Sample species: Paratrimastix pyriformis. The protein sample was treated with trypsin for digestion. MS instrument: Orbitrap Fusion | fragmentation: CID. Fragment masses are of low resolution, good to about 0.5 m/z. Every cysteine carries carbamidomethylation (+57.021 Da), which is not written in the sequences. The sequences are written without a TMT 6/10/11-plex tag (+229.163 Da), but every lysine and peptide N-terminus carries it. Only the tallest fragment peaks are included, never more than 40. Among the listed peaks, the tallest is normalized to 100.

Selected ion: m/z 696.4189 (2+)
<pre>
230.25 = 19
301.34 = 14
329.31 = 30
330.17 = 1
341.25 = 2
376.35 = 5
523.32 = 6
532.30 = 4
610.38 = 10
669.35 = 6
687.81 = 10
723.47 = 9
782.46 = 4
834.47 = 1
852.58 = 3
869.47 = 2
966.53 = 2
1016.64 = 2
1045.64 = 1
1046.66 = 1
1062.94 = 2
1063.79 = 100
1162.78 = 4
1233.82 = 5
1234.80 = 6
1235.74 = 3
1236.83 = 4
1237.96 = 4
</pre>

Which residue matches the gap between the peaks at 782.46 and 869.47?
A residue mass of 87.03, that of serine (S), matches the observed gap of 87.01.

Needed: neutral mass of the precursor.
The calculation (m/z − 1.00728) × 2 returns 1390.823 Da.

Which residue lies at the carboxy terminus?
That is lysine (K).

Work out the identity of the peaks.
376.35: y1 +K
610.38: y3 +SF
723.47: y4 +L
966.53: y6 +NE
1063.79: y7 +P
532.30: y7^2
329.31: b1 +V
669.35: b4 +PNE
782.46: b5 +L
869.47: b6 +S
1016.64: b7 +F
834.47: y5-H2O
1045.64: y7-H2O
301.34: a1

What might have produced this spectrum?
VPNELSFK
Posterior probability: 99%

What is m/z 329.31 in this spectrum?
The identity of the m/z 329.31 peak is b1: the first residue (V), charge 1+.

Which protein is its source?
Dual adapter for phosphotyrosine and 3-phosphotyrosine and 3-phosphoinositide (PAPYR_9244, A0ABQ8UCJ1), residues 156 to 163.

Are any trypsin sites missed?
No missed sites.

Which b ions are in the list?
b1, b4, b5, b6 and b7.